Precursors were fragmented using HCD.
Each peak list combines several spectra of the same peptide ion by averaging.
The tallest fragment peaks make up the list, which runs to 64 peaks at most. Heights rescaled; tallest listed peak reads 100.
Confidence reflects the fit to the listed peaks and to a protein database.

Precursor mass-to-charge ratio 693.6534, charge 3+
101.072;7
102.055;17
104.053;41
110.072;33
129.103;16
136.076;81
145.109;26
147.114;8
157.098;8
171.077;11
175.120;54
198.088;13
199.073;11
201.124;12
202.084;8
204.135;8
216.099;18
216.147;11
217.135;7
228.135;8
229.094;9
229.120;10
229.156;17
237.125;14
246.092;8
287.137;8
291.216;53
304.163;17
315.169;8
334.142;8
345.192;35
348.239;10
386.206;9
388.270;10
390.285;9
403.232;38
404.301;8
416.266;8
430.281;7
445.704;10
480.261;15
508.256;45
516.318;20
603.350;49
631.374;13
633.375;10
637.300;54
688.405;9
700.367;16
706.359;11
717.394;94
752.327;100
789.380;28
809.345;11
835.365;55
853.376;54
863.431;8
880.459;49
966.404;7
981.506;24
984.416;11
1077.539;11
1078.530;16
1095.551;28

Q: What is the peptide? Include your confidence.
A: [iTRAQ4plex]-AEYEDTMNTYNSIVER (prob. 99%)

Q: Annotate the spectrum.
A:
- y1, 175.120
- y2, 304.163
- y3, 403.232
- y4, 516.318
- y5, 603.350
- y6, 717.394
- y7, 880.459
- y8, 981.506
- y9, 1095.551
- b1, 216.147
- b2, 345.192
- b3, 508.256
- b4, 637.300
- b5, 752.327
- b6, 853.376
- b7, 984.416
- y2-NH3, 287.137
- y3-NH3, 386.206
- y6-NH3, 700.367
- y7-NH3, 863.431
- y9-H2O, 1077.539
- y9-NH3, 1078.530
- b6-H2O, 835.365
- b7-H2O, 966.404
- a3, 480.261
- internal-NT-H2O, 198.088
- internal-SI, 201.124
- internal-NS, 202.084
- internal-NT, 216.099
- internal-VE, 229.120
- internal-MN, 246.092
- internal-NSI, 315.169
- imm. E, 102.055
- imm. M, 104.053
- imm. Y, 136.076
- whole tag, 145.109

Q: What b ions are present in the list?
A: b1, b2, b3, b4, b5, b6 and b7.